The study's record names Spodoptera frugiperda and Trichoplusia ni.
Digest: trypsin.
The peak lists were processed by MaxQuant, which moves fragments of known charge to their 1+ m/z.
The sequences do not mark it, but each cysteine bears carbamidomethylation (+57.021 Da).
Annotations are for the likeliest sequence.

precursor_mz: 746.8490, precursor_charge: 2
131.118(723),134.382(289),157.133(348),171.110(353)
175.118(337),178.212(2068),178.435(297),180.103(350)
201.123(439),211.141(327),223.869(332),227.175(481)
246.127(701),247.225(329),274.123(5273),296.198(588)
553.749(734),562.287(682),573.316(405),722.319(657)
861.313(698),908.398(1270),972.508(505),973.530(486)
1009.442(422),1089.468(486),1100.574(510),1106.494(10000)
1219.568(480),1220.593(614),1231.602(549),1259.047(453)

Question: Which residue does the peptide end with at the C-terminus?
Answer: Lysine, K.

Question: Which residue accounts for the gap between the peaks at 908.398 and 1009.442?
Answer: Spacing 101.044 -> threonine (T), residue mass 101.048.

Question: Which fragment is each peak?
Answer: {"246.127": "a2", "274.123": "b2", "553.749": "y9++", "562.287": "y5", "722.319": "y6", "908.398": "y7", "1009.442": "y8", "1089.468": "y9-NH3", "1106.494": "y9", "1219.568": "y10"}

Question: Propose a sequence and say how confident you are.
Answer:
1. LCLPTWCSNDVK: 99%

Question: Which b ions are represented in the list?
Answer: b2.

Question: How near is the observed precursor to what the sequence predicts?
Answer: Error in ppm: -1.1 (calculated m/z 746.8498).